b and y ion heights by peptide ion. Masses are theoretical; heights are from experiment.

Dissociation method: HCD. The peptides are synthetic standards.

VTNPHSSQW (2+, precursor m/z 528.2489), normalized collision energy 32
741.331 (rel. 1.000) y_6
644.279 (rel. 0.870) y_5
201.123 (rel. 0.680) b_2
205.097 (rel. 0.560) y_1
956.422 (rel. 0.520) y_8
851.401 (rel. 0.460) b_8
855.374 (rel. 0.460) y_7
723.342 (rel. 0.220) b_7
549.278 (rel. 0.140) b_5
636.310 (rel. 0.130) b_6
426.204 (rel. 0.090) b_8++

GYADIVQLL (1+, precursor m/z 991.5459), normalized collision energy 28
520.240 (rel. 1.000) b_5
407.156 (rel. 0.710) b_4
619.309 (rel. 0.590) b_6
747.367 (rel. 0.510) b_7
860.451 (rel. 0.490) b_8
373.245 (rel. 0.200) y_3
221.092 (rel. 0.150) b_2
132.102 (rel. 0.110) y_1
292.129 (rel. 0.110) b_3
472.313 (rel. 0.110) y_4
245.186 (rel. 0.050) y_2

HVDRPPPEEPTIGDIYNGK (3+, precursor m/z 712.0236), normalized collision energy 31
529.257 (rel. 1.000) b_9++
770.873 (rel. 1.000) b_14++
1057.506 (rel. 0.816) b_9
766.373 (rel. 0.710) y_7
237.135 (rel. 0.605) b_2
928.464 (rel. 0.500) b_8
318.177 (rel. 0.474) y_3
508.263 (rel. 0.474) b_4
539.282 (rel. 0.474) y_10++
204.134 (rel. 0.447) y_2
628.307 (rel. 0.447) b_11++
1077.557 (rel. 0.421) y_10
481.241 (rel. 0.395) y_4
949.468 (rel. 0.395) y_17++
464.735 (rel. 0.368) b_8++
999.002 (rel. 0.316) y_18++
879.457 (rel. 0.290) y_8
147.113 (rel. 0.263) y_1
594.325 (rel. 0.237) y_5
684.849 (rel. 0.237) b_12++
827.415 (rel. 0.237) b_15++
980.505 (rel. 0.211) y_9
577.783 (rel. 0.158) b_10++
891.955 (rel. 0.158) y_16++
908.947 (rel. 0.158) b_16++
709.352 (rel. 0.132) y_6
713.360 (rel. 0.132) b_13++
813.904 (rel. 0.132) y_15++

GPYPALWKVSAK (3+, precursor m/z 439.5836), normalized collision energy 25
500.303 (rel. 1.000) y_9++
581.835 (rel. 0.800) y_10++
155.081 (rel. 0.310) b_2
718.425 (rel. 0.090) y_6
831.509 (rel. 0.090) y_7
318.145 (rel. 0.080) b_3
902.546 (rel. 0.080) y_8
451.777 (rel. 0.060) y_8++
404.250 (rel. 0.050) y_4
532.345 (rel. 0.050) y_5
147.113 (rel. 0.030) y_1
305.182 (rel. 0.030) y_3
416.258 (rel. 0.030) y_7++
359.716 (rel. 0.020) y_6++
486.235 (rel. 0.020) b_5
999.599 (rel. 0.020) y_9
218.150 (rel. 0.010) y_2
266.676 (rel. 0.010) y_5++
599.319 (rel. 0.010) b_6
630.361 (rel. 0.010) y_11++

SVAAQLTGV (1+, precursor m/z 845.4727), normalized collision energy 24
570.325 (rel. 1.000) b_6
671.372 (rel. 0.770) b_7
457.241 (rel. 0.540) b_5
517.298 (rel. 0.350) y_5
728.394 (rel. 0.250) b_8
329.182 (rel. 0.220) b_4
659.372 (rel. 0.210) y_7
588.335 (rel. 0.200) y_6
258.145 (rel. 0.160) b_3
389.239 (rel. 0.100) y_4
187.108 (rel. 0.030) b_2
276.155 (rel. 0.030) y_3

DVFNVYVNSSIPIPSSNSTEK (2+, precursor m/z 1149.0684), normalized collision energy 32
849.395 (rel. 1.000) y_8
1059.532 (rel. 0.720) y_10
575.282 (rel. 0.310) b_5
476.214 (rel. 0.210) b_4
738.346 (rel. 0.100) b_6
215.103 (rel. 0.090) b_2
362.171 (rel. 0.080) b_3
665.310 (rel. 0.080) y_6
1460.723 (rel. 0.070) y_14
530.269 (rel. 0.060) y_10++
578.278 (rel. 0.060) y_5
837.414 (rel. 0.060) b_7
1172.616 (rel. 0.060) y_11
464.235 (rel. 0.050) y_4
1259.648 (rel. 0.040) y_12
1346.680 (rel. 0.040) y_13
1559.791 (rel. 0.040) y_15
1722.854 (rel. 0.040) y_16
752.342 (rel. 0.030) y_7
962.479 (rel. 0.030) y_9
1038.489 (rel. 0.030) b_9
276.155 (rel. 0.010) y_2
951.457 (rel. 0.010) b_8

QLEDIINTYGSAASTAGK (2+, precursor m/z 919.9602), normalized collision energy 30
1127.533 (rel. 1.000) y_12
1240.617 (rel. 0.730) y_13
749.379 (rel. 0.510) y_9
912.442 (rel. 0.410) y_10
1013.490 (rel. 0.380) y_11
486.219 (rel. 0.330) b_4
599.304 (rel. 0.270) b_5
463.251 (rel. 0.250) y_5
242.150 (rel. 0.230) b_2
534.288 (rel. 0.150) y_6
1597.770 (rel. 0.150) y_16
204.134 (rel. 0.140) y_2
1353.701 (rel. 0.140) y_14
371.193 (rel. 0.130) b_3
1468.728 (rel. 0.130) y_15
605.325 (rel. 0.120) y_7
275.171 (rel. 0.110) y_3
376.219 (rel. 0.110) y_4
692.357 (rel. 0.100) y_8
712.388 (rel. 0.090) b_6
147.113 (rel. 0.050) y_1
826.430 (rel. 0.020) b_7
927.478 (rel. 0.020) b_8
1305.632 (rel. 0.020) b_12

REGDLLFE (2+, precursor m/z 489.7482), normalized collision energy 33
684.367 (rel. 1.000) b_6
571.283 (rel. 0.600) b_5
295.129 (rel. 0.420) y_2
458.199 (rel. 0.420) b_4
148.060 (rel. 0.380) y_1
831.436 (rel. 0.150) b_7
286.145 (rel. 0.020) b_5++

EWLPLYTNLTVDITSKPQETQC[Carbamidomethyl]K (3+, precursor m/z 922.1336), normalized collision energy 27
1168.594 (rel. 1.000) y_20++
316.129 (rel. 0.373) b_2
1063.525 (rel. 0.213) y_18++
981.994 (rel. 0.173) y_17++
429.213 (rel. 0.120) b_3
890.404 (rel. 0.120) y_7
1225.136 (rel. 0.080) y_21++
931.470 (rel. 0.067) y_16++
536.250 (rel. 0.040) y_4
817.906 (rel. 0.040) y_14++
1017.504 (rel. 0.040) b_8
1120.067 (rel. 0.040) y_19++
1206.578 (rel. 0.040) y_10
1434.689 (rel. 0.040) y_12
1533.758 (rel. 0.040) y_13
660.335 (rel. 0.027) y_11++

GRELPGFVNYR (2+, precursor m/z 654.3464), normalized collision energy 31
852.436 (rel. 1.000) y_7
175.119 (rel. 0.300) y_1
1094.563 (rel. 0.240) y_9
456.257 (rel. 0.220) b_4
757.399 (rel. 0.220) b_7
965.520 (rel. 0.220) y_8
970.510 (rel. 0.210) b_9
343.172 (rel. 0.200) b_3
426.722 (rel. 0.170) y_7++
856.468 (rel. 0.170) b_8
214.130 (rel. 0.160) b_2
755.383 (rel. 0.100) y_6
610.331 (rel. 0.080) b_6
1133.574 (rel. 0.070) b_10
338.182 (rel. 0.060) y_2
379.203 (rel. 0.060) b_7++
551.294 (rel. 0.060) y_4
625.836 (rel. 0.050) y_10++
452.225 (rel. 0.040) y_3
698.362 (rel. 0.040) y_5
428.737 (rel. 0.030) b_8++
567.291 (rel. 0.030) b_10++
483.264 (rel. 0.020) y_8++
485.759 (rel. 0.020) b_9++
553.309 (rel. 0.020) b_5